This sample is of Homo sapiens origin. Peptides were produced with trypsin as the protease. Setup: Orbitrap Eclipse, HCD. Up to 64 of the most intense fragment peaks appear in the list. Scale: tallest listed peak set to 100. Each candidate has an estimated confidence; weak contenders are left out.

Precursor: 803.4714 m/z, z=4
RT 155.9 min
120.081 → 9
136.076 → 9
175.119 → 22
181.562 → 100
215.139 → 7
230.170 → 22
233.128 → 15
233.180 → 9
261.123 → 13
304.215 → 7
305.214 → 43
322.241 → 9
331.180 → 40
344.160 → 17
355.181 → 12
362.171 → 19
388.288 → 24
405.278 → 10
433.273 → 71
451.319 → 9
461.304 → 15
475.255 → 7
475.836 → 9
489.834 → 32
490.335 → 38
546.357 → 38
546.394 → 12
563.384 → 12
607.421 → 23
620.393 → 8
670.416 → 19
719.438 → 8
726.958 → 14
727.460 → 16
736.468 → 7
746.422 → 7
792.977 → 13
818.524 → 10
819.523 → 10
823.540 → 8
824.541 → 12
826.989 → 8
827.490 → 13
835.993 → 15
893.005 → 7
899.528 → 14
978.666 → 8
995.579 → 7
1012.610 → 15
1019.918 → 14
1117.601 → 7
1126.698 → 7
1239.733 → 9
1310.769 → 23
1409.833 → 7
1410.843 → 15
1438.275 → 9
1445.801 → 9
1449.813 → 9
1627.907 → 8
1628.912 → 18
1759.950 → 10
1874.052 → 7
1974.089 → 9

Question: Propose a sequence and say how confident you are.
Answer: [+304.2071]-QIK[+304.2071]PYTLMSMVANLLYEK[+304.2071]R
Estimated confidence: almost certain

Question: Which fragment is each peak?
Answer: [(175.119, "y1"), (607.421, "y2"), (304.215, "y2^2"), (736.468, "y3"), (899.528, "y4"), (1012.610, "y5"), (1239.733, "y7"), (1310.769, "y8"), (1409.833, "y9"), (1627.907, "y11"), (433.273, "b1"), (546.357, "b2"), (978.666, "b3"), (489.834, "b3^2"), (670.416, "b6^2"), (726.958, "b7^2"), (835.993, "b9^2"), (719.438, "y3-17"), (995.579, "y5-17"), (826.989, "b9-18^2"), (893.005, "b10-17^2"), (405.278, "a1"), (344.160, "PYT-18 internal"), (362.171, "PYT internal"), (475.255, "PYTL internal"), (136.076, "immonium Y"), (305.214, "intact tag"), (490.335, "b3^2 iso1"), (727.460, "b7^2 iso1"), (827.490, "b9-18^2 iso1")]

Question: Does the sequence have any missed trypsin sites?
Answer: The peptide has 1, after K18.